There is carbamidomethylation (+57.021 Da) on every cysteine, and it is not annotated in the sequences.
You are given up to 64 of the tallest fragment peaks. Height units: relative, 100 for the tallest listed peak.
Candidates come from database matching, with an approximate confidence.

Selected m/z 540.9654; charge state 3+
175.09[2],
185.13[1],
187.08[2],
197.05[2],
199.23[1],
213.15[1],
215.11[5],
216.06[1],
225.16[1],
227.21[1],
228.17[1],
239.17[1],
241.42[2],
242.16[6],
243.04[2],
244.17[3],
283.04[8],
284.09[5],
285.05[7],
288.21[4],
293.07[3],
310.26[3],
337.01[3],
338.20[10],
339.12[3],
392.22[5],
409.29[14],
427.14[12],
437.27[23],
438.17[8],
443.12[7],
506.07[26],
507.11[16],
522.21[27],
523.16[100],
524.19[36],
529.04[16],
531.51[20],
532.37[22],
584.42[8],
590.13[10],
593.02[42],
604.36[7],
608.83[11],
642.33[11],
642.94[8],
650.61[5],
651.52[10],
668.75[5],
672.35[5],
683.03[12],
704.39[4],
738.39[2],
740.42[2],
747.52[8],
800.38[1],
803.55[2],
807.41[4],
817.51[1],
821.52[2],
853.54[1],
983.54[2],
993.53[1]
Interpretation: (pyro)-QLLVQQQQQQQLR (confidence 99%)
Theoretical neutral mass: 1619.8744 Da
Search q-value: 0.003
Observed mass: 1619.874 Da
Residues whose order the peaks leave open: Q1-L3, L12-R13
What each peak is: y2 at 288.21; y5 at 672.35; y8²⁺ at 529.04; y9²⁺ at 593.02; y10²⁺ at 642.33; b3 at 338.20; b4 at 437.27; a3 at 310.26; a4 at 409.29; b4 iso1 at 438.17

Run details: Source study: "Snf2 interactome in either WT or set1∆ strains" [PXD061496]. Species: Saccharomyces cerevisiae. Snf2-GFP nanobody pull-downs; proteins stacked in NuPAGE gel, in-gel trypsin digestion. Recorded for this sample: material: Snf2-GFP affinity purification; extract: GFP nanobody pull-down, in-gel trypsin digest. The digest was prepared with trypsin. Run on Orbitrap Fusion. Fragment masses are of low resolution, good to about 0.5 m/z.